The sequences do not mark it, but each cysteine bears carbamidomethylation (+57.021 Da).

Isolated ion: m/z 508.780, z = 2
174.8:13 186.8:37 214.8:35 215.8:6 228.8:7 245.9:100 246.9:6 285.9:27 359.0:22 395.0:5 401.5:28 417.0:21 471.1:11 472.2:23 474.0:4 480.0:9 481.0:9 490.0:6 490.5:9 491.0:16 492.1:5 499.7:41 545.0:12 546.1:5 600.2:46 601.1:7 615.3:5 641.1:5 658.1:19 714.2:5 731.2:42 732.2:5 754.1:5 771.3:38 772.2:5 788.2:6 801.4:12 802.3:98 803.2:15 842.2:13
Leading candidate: DVAMQLLAR
Confidence: near certain
Formula: C43H77N13O13S
Theoretical neutral mass: 1015.5485 Da
Intensity explained: 86%
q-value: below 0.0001
Residues whose order the peaks leave open: D1-V2
Fragment assignments:
174.8,y1
245.9,y2
359.0,y3
472.2,y4
600.2,y5
731.2,y6
802.3,y7
401.5,y7 2+
214.8,b2
285.9,b3
417.0,b4
545.0,b5
658.1,b6
771.3,b7
842.2,b8
228.8,y2-NH3
714.2,y6-NH3
641.1,b6-NH3
754.1,b7-NH3
186.8,a2
499.7,precursor-H2O 2+
546.1,b5 13C
601.1,y5 13C
732.2,y6 13C
772.2,b7 13C
803.2,y7 13C

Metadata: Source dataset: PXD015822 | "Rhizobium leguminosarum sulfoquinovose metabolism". Taxon: Rhizobium cf. leguminosarum. Experimental condition: material: whole cell lysate; treatment: sulfoquinovose. Cleavage enzyme: trypsin. Setup: LTQ Orbitrap Elite, CID. Fragment masses are of low resolution, good to about 0.5 m/z.